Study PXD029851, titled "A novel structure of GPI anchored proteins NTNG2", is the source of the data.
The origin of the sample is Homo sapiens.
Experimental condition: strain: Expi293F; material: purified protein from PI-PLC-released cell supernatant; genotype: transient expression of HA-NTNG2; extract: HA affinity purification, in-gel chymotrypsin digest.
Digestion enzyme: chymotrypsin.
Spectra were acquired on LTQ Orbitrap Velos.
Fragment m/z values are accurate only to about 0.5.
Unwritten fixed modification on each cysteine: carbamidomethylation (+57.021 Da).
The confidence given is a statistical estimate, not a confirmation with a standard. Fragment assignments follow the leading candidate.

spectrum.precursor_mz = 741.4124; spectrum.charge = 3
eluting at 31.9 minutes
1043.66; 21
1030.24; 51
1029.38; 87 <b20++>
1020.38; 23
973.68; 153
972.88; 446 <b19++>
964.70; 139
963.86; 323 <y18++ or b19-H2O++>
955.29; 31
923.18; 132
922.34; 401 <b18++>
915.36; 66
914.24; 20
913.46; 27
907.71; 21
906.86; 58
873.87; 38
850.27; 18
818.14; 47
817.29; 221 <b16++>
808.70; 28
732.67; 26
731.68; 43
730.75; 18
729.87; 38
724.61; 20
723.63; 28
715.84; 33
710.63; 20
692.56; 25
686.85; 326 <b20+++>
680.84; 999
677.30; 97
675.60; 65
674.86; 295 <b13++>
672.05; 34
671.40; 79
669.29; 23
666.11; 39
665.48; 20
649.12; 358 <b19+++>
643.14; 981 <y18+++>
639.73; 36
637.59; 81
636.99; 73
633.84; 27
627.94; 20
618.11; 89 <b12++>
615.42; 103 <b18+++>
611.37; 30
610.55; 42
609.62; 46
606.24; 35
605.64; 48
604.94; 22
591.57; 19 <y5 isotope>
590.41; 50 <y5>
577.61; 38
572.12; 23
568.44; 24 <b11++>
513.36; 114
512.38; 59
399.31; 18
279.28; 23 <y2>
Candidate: HGTVKAENGKLVINGNPITIF (confidence 99%)
Modifications: none; Formula: C100H164N28O29; Calculated monoisotopic mass: 2221.2219 Da; Precursor error: -2.9 ppm; Intensity explained: 54%; Bond coverage: 8 of 20; From protein: Glyceraldehyde-3-phosphate dehydrogenase (GAPDH, P04406); Protein positions: 57-77; Taxon: Homo sapiens; Order taken from the database: H1-T3, V4-L11, N14-N16, P17-I18